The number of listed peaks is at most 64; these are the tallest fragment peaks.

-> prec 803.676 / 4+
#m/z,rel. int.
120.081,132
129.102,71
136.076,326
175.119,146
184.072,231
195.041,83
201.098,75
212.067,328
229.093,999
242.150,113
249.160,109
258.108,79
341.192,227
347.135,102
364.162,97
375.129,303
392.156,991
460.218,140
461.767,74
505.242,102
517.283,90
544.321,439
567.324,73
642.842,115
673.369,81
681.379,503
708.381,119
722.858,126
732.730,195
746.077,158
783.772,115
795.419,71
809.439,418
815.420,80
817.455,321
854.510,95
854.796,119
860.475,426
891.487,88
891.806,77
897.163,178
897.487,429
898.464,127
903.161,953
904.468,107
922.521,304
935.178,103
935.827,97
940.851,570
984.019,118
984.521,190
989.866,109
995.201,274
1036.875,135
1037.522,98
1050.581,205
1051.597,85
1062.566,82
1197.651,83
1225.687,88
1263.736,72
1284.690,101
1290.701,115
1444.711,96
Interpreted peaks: 175.12: y1, 544.32: y5, 681.38: y6, 341.19: y6^2, 809.44: y7, 922.52: y8, 461.77: y8^2, 1050.58: y9, 1197.65: y10, 1284.69: y11, 642.84: y11^2, 1444.71: y12, 722.86: y12^2, 984.02: y17^2, 708.38: y18^3, 746.08: y19^3, 783.77: y20^3, 1225.69: y21^2, 817.46: y21^3, 860.48: y22^3, 903.16: y23^3, 940.85: y24^3, 995.20: y25^3, 229.09: b2, 392.16: b3, 505.24: b4, 517.28: y9-NH3^2, 212.07: b2-NH3, 375.13: b3-NH3, 201.10: a2, 364.16: a3, 242.15: internal IQ, 258.11: internal QE, 120.08: F immonium, 136.08: Y immonium, 984.52: y17^2 13C
ID: NNYIQETLLRPLQALC(+57.02)SFQLQHGAQIR
Confidence: 99%
Mods: carbamidomethylation on C16
Molecular formula: C141H227N43O41S
Monoisotopic mass: 3210.6720 Da
Explained intensity: 75%
Bonds covered: 18 of 26
Measured neutral mass: 3210.675 Da

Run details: Sample conditions: run type: standard. Fragmentation mode: HCD. The peptides are synthetic standards.